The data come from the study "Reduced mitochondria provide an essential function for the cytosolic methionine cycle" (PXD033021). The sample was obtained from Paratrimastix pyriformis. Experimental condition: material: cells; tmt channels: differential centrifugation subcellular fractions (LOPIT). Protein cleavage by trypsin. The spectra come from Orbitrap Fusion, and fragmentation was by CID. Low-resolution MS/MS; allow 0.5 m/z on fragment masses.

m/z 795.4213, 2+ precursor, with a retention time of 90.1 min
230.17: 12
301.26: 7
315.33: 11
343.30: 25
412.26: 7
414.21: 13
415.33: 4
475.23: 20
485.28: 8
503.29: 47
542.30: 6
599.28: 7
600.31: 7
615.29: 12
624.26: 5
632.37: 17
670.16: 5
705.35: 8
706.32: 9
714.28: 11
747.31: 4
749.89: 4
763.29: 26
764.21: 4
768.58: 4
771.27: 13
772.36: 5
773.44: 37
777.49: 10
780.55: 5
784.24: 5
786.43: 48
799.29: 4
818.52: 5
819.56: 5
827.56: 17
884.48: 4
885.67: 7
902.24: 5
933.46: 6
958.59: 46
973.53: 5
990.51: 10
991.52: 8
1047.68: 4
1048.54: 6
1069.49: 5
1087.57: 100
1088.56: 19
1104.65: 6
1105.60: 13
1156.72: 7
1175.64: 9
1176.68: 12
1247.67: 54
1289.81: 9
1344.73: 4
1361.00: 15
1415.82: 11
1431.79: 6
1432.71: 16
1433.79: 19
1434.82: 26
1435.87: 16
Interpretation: [TMT6plex]-LC[Carbamidomethyl]PGGIMPTSTAR - almost certain, 99%
Theoretical neutral mass: 1588.8268 Da; Mass error: +0.8 ppm; Matched intensity: 59%; Bond coverage: 10 of 12; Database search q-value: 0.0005; Precursor neutral mass: 1588.828 Da; Order not fixed by the main ion series: P8-T9, S10-T11
Identified fragments: 1087.57 y11+; 1247.67 y12+; 786.43 p-H2O++; 503.29 b2+; 958.59 b7+; 763.29 y7+; 343.30 b1+; 475.23 a2+; 1088.56 y11+ isotope; 632.37 y6+; 827.56 b6+; 615.29 y6-NH3+ or y12-H2O++; 714.28 b5+; 315.33 a1+; 1415.82 b12+; 990.51 y10+; 485.28 b2-H2O+; 1156.72 b9+; 933.46 y9+; 1069.49 y11-H2O+; 973.53 y10-NH3+; 624.26 y12++; 764.21 y7+ isotope; 1344.73 b11+